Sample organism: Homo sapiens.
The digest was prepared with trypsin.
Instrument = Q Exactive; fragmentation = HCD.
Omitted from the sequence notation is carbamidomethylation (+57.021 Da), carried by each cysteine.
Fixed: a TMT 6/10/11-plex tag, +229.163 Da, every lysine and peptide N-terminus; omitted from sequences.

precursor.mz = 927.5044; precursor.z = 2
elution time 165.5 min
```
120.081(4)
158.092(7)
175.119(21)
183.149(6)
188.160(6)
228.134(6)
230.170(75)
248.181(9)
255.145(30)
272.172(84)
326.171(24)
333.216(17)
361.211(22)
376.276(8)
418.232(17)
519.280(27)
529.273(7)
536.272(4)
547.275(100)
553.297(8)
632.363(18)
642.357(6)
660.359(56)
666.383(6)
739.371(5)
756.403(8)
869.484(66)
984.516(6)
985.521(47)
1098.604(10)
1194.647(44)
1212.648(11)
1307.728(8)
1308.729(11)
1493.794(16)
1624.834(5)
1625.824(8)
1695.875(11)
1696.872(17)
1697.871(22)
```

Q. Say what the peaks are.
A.
ion	m/z
y1-17	158.092
y1	175.119
internal-IN	228.134
cleaved tag	230.170
y2-17	255.145
y2	272.172
internal-PLD	326.171
a1	333.216
b1	361.211
b2	418.232
a3	519.280
y4	529.273
b3	547.275
internal-PLDIN	553.297
a4	632.363
y5	642.357
b4	660.359
internal-PLDINI	666.383
y6-17	739.371
y6	756.403
y7	869.484
y8	984.516
b7	985.521
b8	1098.604
y10	1194.647
b9	1212.648
y11	1307.728
y11 isotope	1308.729
y13	1493.794

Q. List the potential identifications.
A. MGELPLDINIQEPR
Probability correct: 99%

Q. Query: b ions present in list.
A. b1, b2, b3, b4, b7, b8 and b9.

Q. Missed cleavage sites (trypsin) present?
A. Count: 0.

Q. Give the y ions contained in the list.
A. y1, y2, y4, y5, y6, y7, y8, y10, y11 and y13.

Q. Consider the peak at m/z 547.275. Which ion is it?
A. m/z 547.275 is labelled b3, which refers to the first 3 residues (MGE), charge 1+.